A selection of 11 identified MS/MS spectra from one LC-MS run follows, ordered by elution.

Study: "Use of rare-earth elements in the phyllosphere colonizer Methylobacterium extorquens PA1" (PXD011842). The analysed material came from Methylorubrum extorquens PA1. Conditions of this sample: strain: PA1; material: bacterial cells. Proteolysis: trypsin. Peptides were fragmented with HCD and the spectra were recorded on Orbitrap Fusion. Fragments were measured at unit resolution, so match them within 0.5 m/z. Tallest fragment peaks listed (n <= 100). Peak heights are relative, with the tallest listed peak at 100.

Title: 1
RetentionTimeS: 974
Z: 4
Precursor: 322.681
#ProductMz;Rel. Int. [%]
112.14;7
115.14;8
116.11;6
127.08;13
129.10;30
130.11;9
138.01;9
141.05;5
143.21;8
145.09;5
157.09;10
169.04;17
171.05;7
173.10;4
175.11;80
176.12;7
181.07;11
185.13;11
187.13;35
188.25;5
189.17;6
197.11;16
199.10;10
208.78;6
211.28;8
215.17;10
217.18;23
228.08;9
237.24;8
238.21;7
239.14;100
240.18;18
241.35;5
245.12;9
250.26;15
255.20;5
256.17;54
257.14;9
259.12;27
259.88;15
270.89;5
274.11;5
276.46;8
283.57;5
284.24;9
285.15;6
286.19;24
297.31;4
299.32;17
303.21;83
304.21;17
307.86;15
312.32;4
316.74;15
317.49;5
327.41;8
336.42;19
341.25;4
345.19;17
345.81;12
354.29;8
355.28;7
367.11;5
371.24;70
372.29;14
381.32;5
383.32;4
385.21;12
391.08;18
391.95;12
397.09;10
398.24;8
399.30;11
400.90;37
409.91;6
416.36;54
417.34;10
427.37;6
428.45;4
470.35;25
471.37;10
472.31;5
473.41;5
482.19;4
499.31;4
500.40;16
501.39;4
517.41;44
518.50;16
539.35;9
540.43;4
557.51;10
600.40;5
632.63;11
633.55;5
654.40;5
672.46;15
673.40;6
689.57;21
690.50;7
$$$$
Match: VRVDEGDTIKR
Est. probability: 0.99
Modified residues: none
Monoisotopic mass: 1286.6943 Da
Fragment ions: {"175.11": "y1 +R", "303.21": "y2 +K", "416.36": "y3 +I", "517.41": "y4 +T", "316.74": "y5^2 +D", "689.57": "y6 +G", "256.17": "b2 +VR", "470.35": "b4 +VD", "557.51": "b10^2", "345.19": "y6^2 or y9^3", "417.34": "y3 isotope", "471.37": "b4 isotope", "518.50": "y4 isotope", "690.50": "y6 isotope"}

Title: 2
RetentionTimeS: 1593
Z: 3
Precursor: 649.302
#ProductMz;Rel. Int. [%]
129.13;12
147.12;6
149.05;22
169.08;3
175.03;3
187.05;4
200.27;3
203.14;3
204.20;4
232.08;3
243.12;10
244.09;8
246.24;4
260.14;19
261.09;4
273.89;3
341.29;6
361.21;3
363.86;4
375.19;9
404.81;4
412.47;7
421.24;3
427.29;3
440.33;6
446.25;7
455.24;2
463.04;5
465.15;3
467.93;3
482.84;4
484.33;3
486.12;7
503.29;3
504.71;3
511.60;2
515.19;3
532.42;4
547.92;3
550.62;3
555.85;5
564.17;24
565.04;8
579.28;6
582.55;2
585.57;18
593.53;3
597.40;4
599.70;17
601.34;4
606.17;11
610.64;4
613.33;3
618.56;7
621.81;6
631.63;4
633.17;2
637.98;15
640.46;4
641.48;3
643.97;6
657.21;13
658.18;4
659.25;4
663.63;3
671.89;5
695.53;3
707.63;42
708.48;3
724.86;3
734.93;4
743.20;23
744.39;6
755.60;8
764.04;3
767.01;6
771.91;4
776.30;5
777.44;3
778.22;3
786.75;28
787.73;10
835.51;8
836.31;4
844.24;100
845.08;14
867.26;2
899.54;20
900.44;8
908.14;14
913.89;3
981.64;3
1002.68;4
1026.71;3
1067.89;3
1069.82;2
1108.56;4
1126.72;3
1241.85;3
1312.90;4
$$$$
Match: MQDSATADGSARPPDEAVK
Est. probability: 0.99
Modified residues: none
Monoisotopic mass: 1944.8847 Da
Fragment ions: {"147.12": "y1 +K", "246.24": "y2 +V", "446.25": "y4 +EA", "755.60": "y7 +PPD", "1126.72": "y11", "564.17": "y11^2", "657.21": "y13^2 +AD", "707.63": "y14^2 +T", "743.20": "y15^2 +A", "786.75": "y16^2 +S", "844.24": "y17^2 +D", "908.14": "y18^2 +Q", "260.14": "b2 +MQ", "375.19": "b3 +D", "129.13": "y1-H2O", "243.12": "b2-NH3", "515.19": "b5-H2O"}

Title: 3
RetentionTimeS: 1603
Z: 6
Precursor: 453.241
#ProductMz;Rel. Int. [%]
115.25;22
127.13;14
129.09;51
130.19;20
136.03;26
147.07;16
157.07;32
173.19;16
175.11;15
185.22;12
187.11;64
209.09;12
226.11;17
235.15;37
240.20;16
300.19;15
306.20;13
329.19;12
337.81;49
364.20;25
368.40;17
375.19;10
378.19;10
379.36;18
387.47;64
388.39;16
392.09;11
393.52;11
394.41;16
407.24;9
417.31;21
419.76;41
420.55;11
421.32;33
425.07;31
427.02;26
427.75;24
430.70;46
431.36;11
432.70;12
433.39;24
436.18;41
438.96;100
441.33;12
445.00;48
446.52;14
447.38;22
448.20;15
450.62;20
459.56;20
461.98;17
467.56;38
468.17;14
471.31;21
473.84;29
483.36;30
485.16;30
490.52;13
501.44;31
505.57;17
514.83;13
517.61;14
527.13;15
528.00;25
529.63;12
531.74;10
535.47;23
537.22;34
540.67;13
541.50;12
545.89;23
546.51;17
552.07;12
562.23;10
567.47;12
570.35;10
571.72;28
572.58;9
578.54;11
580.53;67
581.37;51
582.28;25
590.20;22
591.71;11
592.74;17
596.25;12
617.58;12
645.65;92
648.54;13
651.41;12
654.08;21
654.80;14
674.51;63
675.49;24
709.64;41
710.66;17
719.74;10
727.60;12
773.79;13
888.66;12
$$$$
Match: VYKGAAHPHEAQQPQALDVGSLNRK
Est. probability: 0.99
Modified residues: none
Monoisotopic mass: 2713.4048 Da
Fragment ions: {"147.07": "y1 +K", "417.31": "y3 +NR", "674.51": "y6 +GSL", "337.81": "y6^2", "387.47": "y7^2 +V", "888.66": "y8 +D", "445.00": "y8^2", "590.20": "b6", "545.89": "b10^2", "645.65": "b12^2 +AQ", "430.70": "b12^3", "709.64": "b13^2 +Q", "129.09": "y1-H2O", "235.15": "a2", "136.03": "immonium Y", "675.49": "y6 isotope"}

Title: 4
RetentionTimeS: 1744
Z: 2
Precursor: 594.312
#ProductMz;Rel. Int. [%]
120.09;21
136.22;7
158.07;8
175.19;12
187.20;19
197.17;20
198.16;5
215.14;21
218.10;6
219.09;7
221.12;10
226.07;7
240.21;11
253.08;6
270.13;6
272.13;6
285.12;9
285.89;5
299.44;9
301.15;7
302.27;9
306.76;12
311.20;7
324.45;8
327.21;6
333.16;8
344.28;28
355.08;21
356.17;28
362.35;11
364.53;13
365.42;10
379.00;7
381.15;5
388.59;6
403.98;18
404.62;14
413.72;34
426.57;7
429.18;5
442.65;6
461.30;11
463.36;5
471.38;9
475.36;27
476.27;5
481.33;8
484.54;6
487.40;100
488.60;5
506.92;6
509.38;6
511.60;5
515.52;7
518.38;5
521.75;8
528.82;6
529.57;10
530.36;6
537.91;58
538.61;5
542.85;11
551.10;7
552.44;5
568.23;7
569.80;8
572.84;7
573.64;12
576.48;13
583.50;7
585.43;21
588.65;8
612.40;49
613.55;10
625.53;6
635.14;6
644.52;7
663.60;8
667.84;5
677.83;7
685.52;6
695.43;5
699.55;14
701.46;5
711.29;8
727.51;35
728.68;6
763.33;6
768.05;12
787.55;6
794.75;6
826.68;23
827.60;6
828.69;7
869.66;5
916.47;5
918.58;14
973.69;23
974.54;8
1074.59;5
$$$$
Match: ITFVDHAGTAR
Est. probability: 0.99
Modified residues: none
Monoisotopic mass: 1186.6095 Da
Fragment ions: {"175.19": "y1 +R", "475.36": "y5", "612.40": "y6 +H", "306.76": "y6^2", "727.51": "y7 +D", "364.53": "y7^2", "826.68": "y8 +V", "413.72": "y8^2", "973.69": "y9 +F", "487.40": "y9^2", "1074.59": "y10 +T", "537.91": "y10^2", "215.14": "b2 +IT", "362.35": "b3 +F", "461.30": "b4 +V", "576.48": "b5 +D", "197.17": "b2-H2O", "344.28": "b3-H2O", "695.43": "b6-H2O", "187.20": "a2", "585.43": "precursor-H2O^2", "120.09": "immonium F", "476.27": "y5 isotope", "613.55": "y6 isotope", "728.68": "y7 isotope", "827.60": "y8 isotope", "974.54": "y9 isotope"}

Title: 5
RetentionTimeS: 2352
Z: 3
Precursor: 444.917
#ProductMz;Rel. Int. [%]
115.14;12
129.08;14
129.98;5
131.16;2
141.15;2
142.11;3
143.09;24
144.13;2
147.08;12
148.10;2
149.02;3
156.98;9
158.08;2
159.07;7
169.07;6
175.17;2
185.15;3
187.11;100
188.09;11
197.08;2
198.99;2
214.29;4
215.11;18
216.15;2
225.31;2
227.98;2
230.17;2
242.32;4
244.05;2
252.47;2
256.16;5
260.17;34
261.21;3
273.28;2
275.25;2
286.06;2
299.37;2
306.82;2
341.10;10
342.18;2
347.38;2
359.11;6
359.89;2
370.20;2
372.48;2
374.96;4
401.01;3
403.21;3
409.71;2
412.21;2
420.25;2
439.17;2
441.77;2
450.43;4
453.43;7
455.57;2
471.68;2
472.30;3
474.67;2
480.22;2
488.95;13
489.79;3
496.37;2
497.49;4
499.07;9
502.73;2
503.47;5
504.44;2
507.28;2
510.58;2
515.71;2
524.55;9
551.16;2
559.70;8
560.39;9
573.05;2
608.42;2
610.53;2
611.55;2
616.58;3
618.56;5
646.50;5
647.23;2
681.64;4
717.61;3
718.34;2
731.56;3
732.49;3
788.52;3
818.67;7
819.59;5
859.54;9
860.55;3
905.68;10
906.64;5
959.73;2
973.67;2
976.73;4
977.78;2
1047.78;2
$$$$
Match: TLAAASSLDKDLK
Est. probability: 0.99
Modified residues: none
Monoisotopic mass: 1331.7296 Da
Fragment ions: {"147.08": "y1 +K", "260.17": "y2 +L", "503.47": "y4 +KD", "618.56": "y5 +D", "731.56": "y6 +L", "818.67": "y7 +S", "905.68": "y8 +S", "453.43": "y8^2", "976.73": "y9 +A", "488.95": "y9^2", "524.55": "y10^2 +A", "559.70": "y11^2 +A", "616.58": "y12^2 +L", "215.11": "b2 +TL", "129.08": "y1-H2O", "187.11": "a2", "504.44": "y4 isotope", "906.64": "y8 isotope", "977.78": "y9 isotope"}

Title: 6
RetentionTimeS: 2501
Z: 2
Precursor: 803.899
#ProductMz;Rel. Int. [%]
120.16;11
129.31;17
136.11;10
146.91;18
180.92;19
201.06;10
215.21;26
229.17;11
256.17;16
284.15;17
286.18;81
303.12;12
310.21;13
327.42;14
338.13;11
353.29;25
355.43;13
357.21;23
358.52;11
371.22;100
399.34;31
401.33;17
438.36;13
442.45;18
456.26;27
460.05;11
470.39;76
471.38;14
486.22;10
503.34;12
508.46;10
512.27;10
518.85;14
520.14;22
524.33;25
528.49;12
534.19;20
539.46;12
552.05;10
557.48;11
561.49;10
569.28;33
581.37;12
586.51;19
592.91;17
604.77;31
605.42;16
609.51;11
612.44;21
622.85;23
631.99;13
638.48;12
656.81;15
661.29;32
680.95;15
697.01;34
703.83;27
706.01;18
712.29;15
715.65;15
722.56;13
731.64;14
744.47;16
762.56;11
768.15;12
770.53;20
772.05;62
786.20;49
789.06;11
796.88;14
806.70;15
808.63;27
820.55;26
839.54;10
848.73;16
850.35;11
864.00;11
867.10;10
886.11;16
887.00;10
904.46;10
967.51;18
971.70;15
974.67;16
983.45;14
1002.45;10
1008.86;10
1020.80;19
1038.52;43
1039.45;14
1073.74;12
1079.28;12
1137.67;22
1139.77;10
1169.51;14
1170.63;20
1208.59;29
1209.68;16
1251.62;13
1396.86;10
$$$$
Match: VDALAVAM[Oxidation]GTSHGAYK
Est. probability: 0.99
Modified residues: oxidation on M8
Monoisotopic mass: 1605.7821 Da
Fragment ions: {"310.21": "y2 +YK", "438.36": "y4 +GA", "820.55": "y8", "967.51": "y9 +M[Oxidation]", "1038.52": "y10 +A", "1137.67": "y11 +V", "604.77": "y12^2 +A", "661.29": "y13^2 +L", "697.01": "y14^2 +A", "215.21": "b2 +VD", "286.18": "b3 +A", "399.34": "b4 +L", "470.39": "b5 +A", "442.45": "a5", "612.44": "a7", "569.28": "b6 or y11^2", "1208.59": "y12 or b13-H2O", "136.11": "immonium Y", "471.38": "b5 isotope", "1039.45": "y10 isotope"}

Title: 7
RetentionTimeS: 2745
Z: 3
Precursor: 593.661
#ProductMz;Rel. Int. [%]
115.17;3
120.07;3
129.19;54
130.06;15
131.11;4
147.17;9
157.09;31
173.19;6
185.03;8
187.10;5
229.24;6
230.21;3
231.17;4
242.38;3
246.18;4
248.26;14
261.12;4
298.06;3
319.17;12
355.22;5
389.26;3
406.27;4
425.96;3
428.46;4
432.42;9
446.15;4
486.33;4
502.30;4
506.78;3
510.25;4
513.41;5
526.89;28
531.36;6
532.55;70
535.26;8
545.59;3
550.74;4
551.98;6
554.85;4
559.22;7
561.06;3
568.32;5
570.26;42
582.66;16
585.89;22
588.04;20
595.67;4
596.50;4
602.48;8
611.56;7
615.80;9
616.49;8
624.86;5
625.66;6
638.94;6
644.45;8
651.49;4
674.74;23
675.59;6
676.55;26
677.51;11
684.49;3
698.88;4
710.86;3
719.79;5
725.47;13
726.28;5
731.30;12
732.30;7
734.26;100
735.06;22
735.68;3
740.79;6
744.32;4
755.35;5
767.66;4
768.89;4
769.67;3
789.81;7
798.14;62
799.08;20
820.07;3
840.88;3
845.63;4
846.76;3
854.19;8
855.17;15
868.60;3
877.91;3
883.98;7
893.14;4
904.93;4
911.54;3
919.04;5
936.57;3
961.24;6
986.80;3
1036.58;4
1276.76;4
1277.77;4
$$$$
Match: ALKDYADRDSIVLATK
Est. probability: 0.99
Modified residues: none
Monoisotopic mass: 1777.9574 Da
Fragment ions: {"147.17": "y1 +K", "248.26": "y2 +T", "319.17": "y3 +A", "432.42": "y4 +L", "531.36": "y5 +V", "676.55": "y12^2", "734.26": "y13^2 +D", "798.14": "y14^2 +K", "532.55": "y14^3", "570.26": "y15^3 +L", "185.03": "b2 +AL", "568.32": "b10^2", "624.86": "b11^2 +I", "674.74": "b12^2 +V", "129.19": "y1-H2O", "585.89": "y11-H2O^2", "615.80": "b11-H2O^2", "157.09": "a2 or b3^2", "731.30": "y7 or b13^2", "588.04": "precursor-H2O^3"}

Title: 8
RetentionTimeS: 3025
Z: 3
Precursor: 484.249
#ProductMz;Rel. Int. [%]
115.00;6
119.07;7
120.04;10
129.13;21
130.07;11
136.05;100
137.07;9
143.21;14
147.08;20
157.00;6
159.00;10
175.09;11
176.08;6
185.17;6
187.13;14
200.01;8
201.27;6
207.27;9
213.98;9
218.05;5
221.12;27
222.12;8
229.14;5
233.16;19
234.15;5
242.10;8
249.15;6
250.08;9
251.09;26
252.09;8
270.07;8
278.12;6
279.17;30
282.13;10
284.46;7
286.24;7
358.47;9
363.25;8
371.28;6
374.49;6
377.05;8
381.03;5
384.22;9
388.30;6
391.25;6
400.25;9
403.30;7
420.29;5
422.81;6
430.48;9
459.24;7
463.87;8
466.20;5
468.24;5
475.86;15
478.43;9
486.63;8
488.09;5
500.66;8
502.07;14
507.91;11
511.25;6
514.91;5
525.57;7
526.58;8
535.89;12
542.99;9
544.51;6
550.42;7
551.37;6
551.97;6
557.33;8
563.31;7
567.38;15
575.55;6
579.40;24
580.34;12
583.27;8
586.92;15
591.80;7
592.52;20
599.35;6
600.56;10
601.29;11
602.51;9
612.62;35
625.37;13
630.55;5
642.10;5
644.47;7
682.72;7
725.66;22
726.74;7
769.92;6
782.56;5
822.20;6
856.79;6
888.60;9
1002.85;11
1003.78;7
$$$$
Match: YDAVNYISHGIAK
Est. probability: 0.99
Modified residues: none
Monoisotopic mass: 1449.7252 Da
Fragment ions: {"525.57": "y5", "612.62": "y6 +S", "725.66": "y7 +I", "888.60": "y8 +Y", "1002.85": "y9 +N", "502.07": "y9^2", "586.92": "y11^2 +AV", "279.17": "b2 +YD", "563.31": "b5 +AVN", "463.87": "b8^2 +YIS", "136.05": "immonium Y", "726.74": "y7 isotope", "1003.78": "y9 isotope"}

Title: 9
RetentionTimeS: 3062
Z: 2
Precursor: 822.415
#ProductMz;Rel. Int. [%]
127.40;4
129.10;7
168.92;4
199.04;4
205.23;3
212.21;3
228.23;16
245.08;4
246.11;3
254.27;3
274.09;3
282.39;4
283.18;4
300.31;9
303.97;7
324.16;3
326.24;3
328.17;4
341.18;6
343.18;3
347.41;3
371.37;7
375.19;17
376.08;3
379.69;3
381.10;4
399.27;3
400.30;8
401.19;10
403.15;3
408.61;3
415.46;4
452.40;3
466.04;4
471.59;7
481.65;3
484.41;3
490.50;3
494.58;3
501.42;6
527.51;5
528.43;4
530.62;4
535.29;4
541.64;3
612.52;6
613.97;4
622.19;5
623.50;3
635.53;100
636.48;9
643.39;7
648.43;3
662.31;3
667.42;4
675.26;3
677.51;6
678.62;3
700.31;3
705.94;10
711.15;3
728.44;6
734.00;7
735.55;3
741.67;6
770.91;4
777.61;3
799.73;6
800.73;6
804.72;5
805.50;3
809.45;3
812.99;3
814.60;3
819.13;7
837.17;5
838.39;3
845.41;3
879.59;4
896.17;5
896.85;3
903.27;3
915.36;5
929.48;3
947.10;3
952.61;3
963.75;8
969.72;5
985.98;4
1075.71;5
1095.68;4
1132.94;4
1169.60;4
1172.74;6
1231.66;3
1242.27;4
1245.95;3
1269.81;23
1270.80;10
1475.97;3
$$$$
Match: VAGM[Oxidation]PPEAQVFTGPAR
Est. probability: 0.99
Modified residues: oxidation on M4
Monoisotopic mass: 1642.8137 Da
Fragment ions: {"400.30": "y4", "501.42": "y5 +T", "648.43": "y6 +F", "1075.71": "y10", "1172.74": "y11 +P", "1269.81": "y12 +P", "635.53": "y12^2", "228.23": "b3 +VAG", "375.19": "b4 +M[Oxidation]", "326.24": "y3-NH3", "484.41": "y5-NH3", "879.59": "b9-H2O", "376.08": "b4 isotope", "1270.80": "y12 isotope"}

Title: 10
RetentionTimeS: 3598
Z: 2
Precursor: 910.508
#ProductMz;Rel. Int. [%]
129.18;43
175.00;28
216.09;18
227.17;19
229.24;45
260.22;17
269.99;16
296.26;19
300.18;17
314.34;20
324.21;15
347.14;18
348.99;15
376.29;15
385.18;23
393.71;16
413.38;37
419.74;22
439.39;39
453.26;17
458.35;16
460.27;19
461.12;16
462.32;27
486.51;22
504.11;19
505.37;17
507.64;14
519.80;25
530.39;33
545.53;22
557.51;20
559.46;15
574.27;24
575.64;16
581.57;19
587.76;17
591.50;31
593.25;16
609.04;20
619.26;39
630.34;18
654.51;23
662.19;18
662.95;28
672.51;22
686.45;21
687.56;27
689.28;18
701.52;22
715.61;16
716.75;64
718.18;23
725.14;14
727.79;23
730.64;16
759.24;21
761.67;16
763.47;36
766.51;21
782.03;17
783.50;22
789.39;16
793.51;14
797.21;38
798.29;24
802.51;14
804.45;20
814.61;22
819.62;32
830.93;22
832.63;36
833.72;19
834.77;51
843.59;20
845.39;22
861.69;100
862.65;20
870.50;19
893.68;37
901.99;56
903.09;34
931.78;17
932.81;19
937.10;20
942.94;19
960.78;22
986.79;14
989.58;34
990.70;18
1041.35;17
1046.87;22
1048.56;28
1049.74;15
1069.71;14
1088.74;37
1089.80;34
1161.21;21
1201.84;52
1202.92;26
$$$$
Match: AGVNNYIVKPFNAATLK
Est. probability: 0.98
Modified residues: none
Monoisotopic mass: 1818.9992 Da
Fragment ions: {"260.22": "y2 +LK", "861.69": "y8", "989.58": "y9 +K", "1088.74": "y10 +V", "1201.84": "y11 +I", "797.21": "y14^2 +NNY", "129.18": "b2 +AG", "619.26": "b6", "324.21": "b4-H2O", "439.39": "b5-NH3", "314.34": "a4", "901.99": "precursor-H2O^2", "862.65": "y8 isotope", "990.70": "y9 isotope", "1202.92": "y11 isotope"}

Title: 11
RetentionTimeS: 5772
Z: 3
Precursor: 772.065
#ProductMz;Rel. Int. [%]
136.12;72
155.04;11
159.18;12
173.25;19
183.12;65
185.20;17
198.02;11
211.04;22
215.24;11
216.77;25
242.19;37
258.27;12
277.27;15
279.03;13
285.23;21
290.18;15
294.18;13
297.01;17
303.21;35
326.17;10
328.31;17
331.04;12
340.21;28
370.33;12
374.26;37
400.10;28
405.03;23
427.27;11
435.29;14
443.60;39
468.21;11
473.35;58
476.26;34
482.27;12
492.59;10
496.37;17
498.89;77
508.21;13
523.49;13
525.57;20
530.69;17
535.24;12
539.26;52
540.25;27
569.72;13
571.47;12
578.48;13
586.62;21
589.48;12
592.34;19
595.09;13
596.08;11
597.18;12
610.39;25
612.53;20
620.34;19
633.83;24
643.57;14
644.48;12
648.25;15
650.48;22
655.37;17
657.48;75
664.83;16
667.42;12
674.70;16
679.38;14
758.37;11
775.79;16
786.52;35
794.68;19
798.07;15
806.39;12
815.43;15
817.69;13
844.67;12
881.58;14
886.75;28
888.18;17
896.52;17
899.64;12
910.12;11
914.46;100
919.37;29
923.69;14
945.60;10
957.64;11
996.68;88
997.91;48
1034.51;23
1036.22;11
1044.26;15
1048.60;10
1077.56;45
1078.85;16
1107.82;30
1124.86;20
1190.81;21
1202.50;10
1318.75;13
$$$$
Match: DGNGRDEAVYLQPLEAIVAAGR
Est. probability: 0.99
Modified residues: none
Monoisotopic mass: 2313.1713 Da
Fragment ions: {"303.21": "y3 +AGR", "374.26": "y4 +A", "473.35": "y5 +V", "657.48": "y7 +AI", "786.52": "y8 +E", "899.64": "y9 +L", "996.68": "y10 +P", "498.89": "y10^2", "815.43": "b8", "914.46": "b9 +V", "1077.56": "b10 +Y", "539.26": "b10^2", "1318.75": "b12 +LQ", "285.23": "y3-H2O", "881.58": "y9-H2O", "326.17": "b4-H2O", "482.27": "b5-H2O", "136.12": "immonium Y"}